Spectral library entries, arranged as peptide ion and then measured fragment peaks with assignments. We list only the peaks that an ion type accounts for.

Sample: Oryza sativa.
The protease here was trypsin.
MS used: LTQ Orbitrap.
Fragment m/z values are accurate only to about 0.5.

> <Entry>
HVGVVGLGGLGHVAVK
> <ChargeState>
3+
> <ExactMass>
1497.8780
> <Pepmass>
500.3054
Peak m/z int Ion
1 209.1 0.144 a2
2 237.2 0.321 b2
3 305.7 0.098 y6²⁺
4 317.3 0.085 y3
5 360.2 0.157 b8²⁺
6 362.3 0.112 y7²⁺ or b12³⁺
7 388.6 0.164 b9²⁺
8 390.7 0.225 y8²⁺
9 393.3 0.092 b4
10 416.4 0.070 y4
11 419.4 0.558 y9²⁺
12 475.7 0.105 y10²⁺
13 492.1 0.092 b5
14 542.5 0.233 b12²⁺
15 549.2 0.557 b6
16 550.3 0.127 b6 M+1
17 553.3 0.190 y5
18 554.2 0.200 y12²⁺
19 591.9 0.339 b13²⁺
20 610.3 0.967 y6
21 611.3 0.152 y6 M+1
22 618.5 0.058 b14-H2O²⁺
23 627.5 0.729 b14²⁺
24 631.7 1.000 y14²⁺
25 662.4 0.347 b7
26 663.5 0.080 b7 M+1
27 676.8 0.688 b15²⁺
28 681.6 0.393 y15²⁺
29 719.4 0.144 b8
30 723.3 0.117 y7
31 776.4 0.690 b9
32 777.4 0.145 b9 M+1
33 780.3 0.199 y8
34 837.4 0.610 y9
35 838.5 0.113 y9 M+1
36 889.5 0.063 b10
Confidence: 99%

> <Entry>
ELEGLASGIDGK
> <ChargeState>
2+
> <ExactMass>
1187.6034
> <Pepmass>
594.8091
Peak m/z int Ion
1 215.1 0.039 a2
2 225.0 0.068 b2-H2O
3 319.1 0.120 y3
4 410.9 0.129 b4-H2O
5 473.9 0.092 y10²⁺
6 514.2 0.027 a5
7 524.0 0.623 b5-H2O
8 542.2 0.061 b5
9 576.2 0.451 y6
10 585.6 0.109 p-H2O²⁺
11 613.1 0.024 b6
12 629.3 0.044 y7-H2O
13 647.3 1.000 y7
14 682.2 0.072 b7-H2O
15 760.5 0.088 y8
16 817.4 0.180 y9
17 870.3 0.057 b9
18 946.6 0.144 y10
Confidence: 99%

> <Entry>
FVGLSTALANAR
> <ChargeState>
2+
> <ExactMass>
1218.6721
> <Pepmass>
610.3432
Peak m/z int Ion
1 219.2 0.087 a2
2 247.1 0.106 b2
3 304.2 0.155 b3
4 360.3 0.338 y3
5 389.3 0.302 a4
6 417.2 0.227 b4
7 431.3 0.605 y4
8 486.2 0.056 b5-H2O
9 504.1 0.106 b5
10 544.4 0.499 y5
11 545.4 0.025 y5 M+1
12 587.3 0.113 b6-H2O
13 601.3 0.136 p-H2O²⁺
14 658.2 0.144 b7-H2O
15 676.4 0.117 b7
16 716.5 0.359 y7
17 717.5 0.042 y7 M+1
18 771.4 0.094 b8-H2O
19 785.5 0.031 y8-H2O
20 789.3 0.199 b8
21 803.4 1.000 y8
22 804.4 0.067 y8 M+1
23 842.3 0.087 b9-H2O
24 860.4 0.152 b9
25 955.5 0.035 y10-H2O
26 973.5 0.674 y10
27 974.7 0.106 y10 M+1
Confidence: 99%

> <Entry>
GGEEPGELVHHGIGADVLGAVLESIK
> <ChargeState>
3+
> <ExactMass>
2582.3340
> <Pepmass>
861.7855
Peak m/z int Ion
1 656.2 0.078 b7
2 657.1 0.198 b13²⁺
3 721.0 0.159 b15²⁺
4 738.0 0.363 y22³⁺
5 775.1 0.344 y23-H2O³⁺ or y23-NH3³⁺
6 778.6 0.490 b16²⁺
7 816.5 0.602 y8
8 817.5 0.191 y8 M+1
9 827.9 0.442 b17²⁺
10 884.5 0.216 b18²⁺
11 929.6 0.371 y9
12 930.6 0.119 y9 M+1
13 948.5 0.199 b20²⁺
14 964.5 0.103 y19²⁺
15 1028.7 0.103 y10
16 1054.8 0.175 b22²⁺
17 1106.0 1.000 y22²⁺
18 1119.0 0.172 b23²⁺
19 1143.6 0.128 y11
20 1144.7 0.100 y11 M+1
21 1271.7 0.161 y13
22 1441.7 0.084 y15
Confidence: 99%

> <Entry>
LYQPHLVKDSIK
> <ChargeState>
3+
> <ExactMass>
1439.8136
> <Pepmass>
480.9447
Peak m/z int Ion
1 249.2 0.243 a2
2 277.1 0.191 b2
3 347.3 0.053 y3
4 405.2 0.053 b3
5 470.4 0.254 y8²⁺
6 519.0 0.910 y9²⁺
7 573.9 0.648 y10-H2O²⁺
8 583.2 1.000 y10²⁺
9 590.4 0.037 y5
10 664.6 0.831 y11²⁺
11 689.5 0.054 y6
Confidence: 99%

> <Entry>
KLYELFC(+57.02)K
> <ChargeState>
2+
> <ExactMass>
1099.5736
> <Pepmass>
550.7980
Peak m/z int Ion
1 224.2 0.031 b2-H2O
2 225.1 0.043 b2-NH3
3 242.3 0.056 b2
4 307.1 0.130 y2
5 405.3 0.069 b3
6 454.2 0.163 y3
7 455.1 0.025 y3 M+1
8 567.2 0.194 y4
9 568.3 0.062 y4 M+1
10 629.3 0.026 b5-H2O
11 647.4 0.096 b5
12 648.4 0.032 b5 M+1
13 678.3 0.032 y5-H2O
14 696.2 0.185 y5
15 794.3 0.133 b6
16 795.3 0.069 b6 M+1
17 859.3 0.957 y6
18 860.4 0.418 y6 M+1
19 954.4 0.186 b7
20 972.3 1.000 y7
21 973.4 0.329 y7 M+1
Confidence: 99%